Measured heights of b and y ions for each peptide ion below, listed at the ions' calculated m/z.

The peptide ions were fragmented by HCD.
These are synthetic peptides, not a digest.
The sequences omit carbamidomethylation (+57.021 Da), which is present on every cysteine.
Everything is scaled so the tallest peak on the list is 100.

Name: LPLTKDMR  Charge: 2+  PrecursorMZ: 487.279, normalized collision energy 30
175.119 10 y1
211.144 23 b2
306.159 67 y2
324.228 2 b3
325.668 1 y5++
382.210 9 y6++
421.186 6 y3
425.276 1 b4
430.737 100 y7++
549.281 9 y4
650.329 43 y5
668.398 9 b6
763.413 40 y6

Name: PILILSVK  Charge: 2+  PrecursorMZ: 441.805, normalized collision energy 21
147.113 6 y1
211.144 46 b2
246.181 1 y2
324.228 12 b3
333.213 4 y3
336.736 1 y6++
393.278 1 y7++
437.312 4 b4
446.297 8 y4
550.396 2 b5
559.381 17 y5
637.428 2 b6
672.465 100 y6
785.549 18 y7

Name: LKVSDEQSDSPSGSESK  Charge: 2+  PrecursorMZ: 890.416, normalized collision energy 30
147.113 12 y1
234.145 39 y2
242.186 73 b2
341.255 66 b3
428.287 15 b4
543.314 38 b5
691.326 61 y7
778.358 70 y8
800.415 19 b7
833.874 44 y16++
893.385 25 y9
980.417 54 y10
1002.474 22 b9
1108.475 24 y11
1237.518 31 y12
1352.545 44 y13
1439.577 100 y14
1538.645 88 y15

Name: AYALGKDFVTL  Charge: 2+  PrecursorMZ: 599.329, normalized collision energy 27
132.102 21 y1
233.150 100 y2
235.108 69 b2
306.145 66 b3
332.218 1 y3
419.229 7 b4
433.724 2 b8++
446.761 1 y8++
476.250 3 b5
479.286 1 y4
482.279 2 y9++
483.258 1 b9++
533.782 9 b10++
563.811 1 y10++
604.345 5 b6
719.372 6 b7
722.408 5 y6
779.430 52 y7
866.441 27 b8
892.514 35 y8
963.551 60 y9
965.509 59 b9
1066.557 13 b10